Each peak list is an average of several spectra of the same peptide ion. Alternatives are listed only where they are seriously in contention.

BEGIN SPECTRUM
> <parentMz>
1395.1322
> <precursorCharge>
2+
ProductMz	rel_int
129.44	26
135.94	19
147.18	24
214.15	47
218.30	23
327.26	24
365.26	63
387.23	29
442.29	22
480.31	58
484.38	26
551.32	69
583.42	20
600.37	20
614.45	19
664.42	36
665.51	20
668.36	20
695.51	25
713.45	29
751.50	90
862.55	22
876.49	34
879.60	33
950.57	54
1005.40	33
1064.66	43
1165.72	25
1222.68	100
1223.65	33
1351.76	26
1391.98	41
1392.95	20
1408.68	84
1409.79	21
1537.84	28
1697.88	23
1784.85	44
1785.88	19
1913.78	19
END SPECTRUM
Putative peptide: VNIDTGLYESC[Carbamidomethyl]EGEGTNAQSLADFAK (prob. 99%)
Calculated mass: 2788.2498 Da
Intensity explained: 86%
Bonds covered: 23 of 25
Order not shown by the fragments: V1-N2, T5-G6
Annotated peaks: 147.18 is y1; 214.15 is b2; 218.30 is y2; 327.26 is b3; 365.26 is y3; 442.29 is b4; 480.31 is y4; 551.32 is y5; 583.42 is b6-NH3; 600.37 is b6; 664.42 is y6; 665.51 is y6 M+1; 695.51 is b7-H2O; 713.45 is b7; 751.50 is y7; 862.55 is y8-NH3; 876.49 is b8; 879.60 is y8; 950.57 is y9; 1005.40 is b9; 1064.66 is y10; 1165.72 is y11; 1222.68 is y12; 1223.65 is y12 M+1; 1351.76 is y13; 1408.68 is y14; 1409.79 is y14 M+1; 1537.84 is y15; 1697.88 is y16; 1784.85 is y17; 1785.88 is y17 M+1; 1913.78 is y18

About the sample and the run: This sample is of Zea mays origin. Fragmented by HCD. Fragment m/z values are accurate only to about 0.5.